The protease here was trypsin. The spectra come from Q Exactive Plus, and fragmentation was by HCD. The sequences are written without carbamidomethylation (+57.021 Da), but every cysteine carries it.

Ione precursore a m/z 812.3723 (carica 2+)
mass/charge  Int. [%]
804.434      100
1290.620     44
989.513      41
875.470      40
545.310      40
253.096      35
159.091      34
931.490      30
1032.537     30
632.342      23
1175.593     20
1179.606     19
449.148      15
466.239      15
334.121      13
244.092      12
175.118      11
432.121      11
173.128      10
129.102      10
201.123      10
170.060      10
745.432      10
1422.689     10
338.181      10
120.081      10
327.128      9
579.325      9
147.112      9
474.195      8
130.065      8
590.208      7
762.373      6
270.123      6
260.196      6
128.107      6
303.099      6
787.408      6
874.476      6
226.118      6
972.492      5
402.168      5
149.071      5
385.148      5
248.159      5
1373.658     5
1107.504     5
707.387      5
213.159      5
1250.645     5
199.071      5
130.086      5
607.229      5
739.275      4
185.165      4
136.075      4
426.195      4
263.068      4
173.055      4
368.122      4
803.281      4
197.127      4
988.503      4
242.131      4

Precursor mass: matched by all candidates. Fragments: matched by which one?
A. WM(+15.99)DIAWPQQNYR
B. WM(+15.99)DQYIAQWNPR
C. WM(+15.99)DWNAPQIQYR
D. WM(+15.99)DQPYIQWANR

Answer: C

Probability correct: 99%
Fragment ions: 175.118 (y1), 338.181 (y2), 466.239 (y3), 579.325 (y4), 707.387 (y5), 804.434 (y6), 875.470 (y7), 989.513 (y8), 1175.593 (y9), 1290.620 (y10), 334.121 (b2), 449.148 (b3), 787.408 (y6-NH3), 972.492 (y8-NH3), 1373.658 (y11-CH4SO), 270.123 (b2-CH4SO), 385.148 (b3-CH4SO), 803.281 (b6-NH3), 226.118 (PQ internal), 263.068 (M(+15.99)D internal), 136.075 (imm. Y), 159.091 (imm. W)